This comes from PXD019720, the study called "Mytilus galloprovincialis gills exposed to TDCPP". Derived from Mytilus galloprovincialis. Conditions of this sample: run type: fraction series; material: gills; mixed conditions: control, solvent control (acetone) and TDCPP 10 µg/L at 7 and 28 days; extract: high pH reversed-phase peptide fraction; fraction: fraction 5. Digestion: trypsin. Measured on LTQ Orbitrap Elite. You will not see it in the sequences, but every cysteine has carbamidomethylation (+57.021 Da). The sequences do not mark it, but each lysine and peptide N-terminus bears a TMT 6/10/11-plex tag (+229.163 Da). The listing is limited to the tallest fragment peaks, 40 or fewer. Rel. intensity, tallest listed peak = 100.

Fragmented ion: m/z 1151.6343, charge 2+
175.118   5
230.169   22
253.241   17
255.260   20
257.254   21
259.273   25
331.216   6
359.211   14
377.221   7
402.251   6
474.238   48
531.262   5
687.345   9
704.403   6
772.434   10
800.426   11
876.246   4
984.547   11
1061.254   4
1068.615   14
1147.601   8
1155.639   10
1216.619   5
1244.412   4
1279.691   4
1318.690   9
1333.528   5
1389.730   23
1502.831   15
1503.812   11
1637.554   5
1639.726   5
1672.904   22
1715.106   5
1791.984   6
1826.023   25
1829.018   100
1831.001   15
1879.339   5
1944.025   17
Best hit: EN(deam)GVGILAYSPLQQGLLSGR
Estimated confidence: 99%
Modified residues: deamidation on N2
Molecular formula: C99[13C]4H169N26[15N]O32
Theoretical neutral mass: 2301.2532 Da
Precursor mass error: +0.4 ppm
Matched intensity: 64%
From protein: NADP-dependent oxidoreductase domain-containing protein (MGAL_10B014845, A0A8B6GIM7)
Location: 20-39
Species: Mytilus galloprovincialis
Fragment ions:
| m/z | ion |
|---|---|
| 175.118 | y(1) |
| 230.169 | intact tag |
| 331.216 | a(1) |
| 359.211 | b(1) |
| 474.238 | b(2) |
| 531.262 | b(3) |
| 687.345 | b(5) |
| 772.434 | a(6) |
| 800.426 | b(6) |
| 984.547 | b(8) |
| 1068.615 | y(10) |
| 1147.601 | b(9) |
| 1155.639 | y(11) |
| 1216.619 | b(10)-H2O |
| 1318.690 | y(12) |
| 1389.730 | y(13) |
| 1502.831 | y(14) |
| 1672.904 | y(16) |
| 1829.018 | y(18) |
| 1944.025 | y(19) |